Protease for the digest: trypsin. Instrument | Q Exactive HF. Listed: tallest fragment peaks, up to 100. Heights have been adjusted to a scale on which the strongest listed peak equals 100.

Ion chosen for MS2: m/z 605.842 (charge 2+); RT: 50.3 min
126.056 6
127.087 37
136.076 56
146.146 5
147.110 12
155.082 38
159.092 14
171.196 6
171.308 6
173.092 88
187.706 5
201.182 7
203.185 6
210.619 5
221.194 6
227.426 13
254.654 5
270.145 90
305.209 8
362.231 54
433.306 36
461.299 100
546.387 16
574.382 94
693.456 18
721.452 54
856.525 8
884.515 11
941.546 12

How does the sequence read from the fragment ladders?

The uncharged mass of the precursor at m/z 605.842 (2+) is 1209.669 Da.

Here is the b series, read from the N-terminus and starting from a proton (1.007):
b1 362.231: +361.224 = G with the terminal +304.21
b2 461.299: +99.068 = V
b3 574.382: +113.083 = L/I
b4 721.452: +147.070 = F
b5 884.515: +163.063 = Y
b6 941.546: +57.031 = G
Subtract the last b ion from the whole peptide (MH+, less water): 251.12 = a gap, perhaps H + N

From these steps alone: (itraq8)-GVLFYG<gap 251.12>. Mass does not tell L from I, so L stands for either.

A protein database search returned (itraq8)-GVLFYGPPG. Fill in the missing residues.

- PPG: calculated 251.127, observed 251.12
Peptide mass: 1209.670 Da (calculated).

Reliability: 99%
Explained peaks: [(136.076, "immonium Y"), (155.082, "y2-H2O"), (173.092, "y2"), (270.145, "y3"), (305.209, "intact tag"), (362.231, "b1"), (433.306, "a2"), (461.299, "b2"), (546.387, "a3"), (574.382, "b3"), (693.456, "a4"), (721.452, "b4"), (856.525, "a5"), (884.515, "b5"), (941.546, "b6")]